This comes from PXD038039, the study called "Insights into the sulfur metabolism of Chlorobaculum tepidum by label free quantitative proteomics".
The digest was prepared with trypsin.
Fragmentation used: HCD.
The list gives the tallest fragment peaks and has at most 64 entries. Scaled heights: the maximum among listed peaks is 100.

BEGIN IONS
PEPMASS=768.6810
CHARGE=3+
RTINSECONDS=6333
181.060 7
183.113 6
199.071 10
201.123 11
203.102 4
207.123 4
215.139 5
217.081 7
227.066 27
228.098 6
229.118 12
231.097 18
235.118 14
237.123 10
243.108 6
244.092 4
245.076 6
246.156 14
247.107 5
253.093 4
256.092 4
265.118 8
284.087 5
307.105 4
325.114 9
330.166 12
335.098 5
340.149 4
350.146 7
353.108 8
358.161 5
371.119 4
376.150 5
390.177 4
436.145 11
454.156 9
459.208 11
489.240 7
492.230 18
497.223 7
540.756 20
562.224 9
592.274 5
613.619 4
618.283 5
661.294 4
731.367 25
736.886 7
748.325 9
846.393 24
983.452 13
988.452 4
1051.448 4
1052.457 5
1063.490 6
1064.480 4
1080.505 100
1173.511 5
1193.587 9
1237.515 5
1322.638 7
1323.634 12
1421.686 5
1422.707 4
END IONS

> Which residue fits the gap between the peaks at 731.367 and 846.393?
The gap equals 115.026 and corresponds to aspartate (D), which has a residue mass of 115.027.

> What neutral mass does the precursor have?
A neutral mass of 2303.021 Da follows from (m/z − 1.00728) × 3.

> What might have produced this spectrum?
1) EDGSTYTEVEIPHDLENEAR: 0.99

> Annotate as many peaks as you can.
y9	1080.505
b2-H2O	227.066
y6	731.367
y7	846.393
y9^2+	540.756
y8^2+	492.230
internal TE	231.097
internal PH	235.118
y2	246.156
y8	983.452
internal TEV	330.166
internal EV	229.118
internal EV-CO	201.123
internal TEVE	459.208
internal TY-CO	237.123
y10	1193.587
internal TY	265.118
a2	217.081
y11	1322.638
y4	489.240
internal PHD	350.146
b2	245.076
internal TY-H2O	247.107
b3-H2O	284.087
internal EVE	358.161
internal PHDLE	592.274
y5	618.283
internal EVE-H2O	340.149
internal TE-CO	203.102
internal PH-CO	207.123
b4-H2O	371.119
internal HD	253.093
internal EN	244.092

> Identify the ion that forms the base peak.
The signal at m/z 1080.505 corresponds to y9, namely the last 9 residues (PHDLENEAR), charge 1+.

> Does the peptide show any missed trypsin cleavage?
Count: 0.

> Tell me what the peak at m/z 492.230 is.
m/z 492.230 is labelled y8^2+, which refers to the last 8 residues (HDLENEAR), charge 2+.

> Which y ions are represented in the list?
y2, y4, y5, y6, y7, y8, y9, y10 and y11.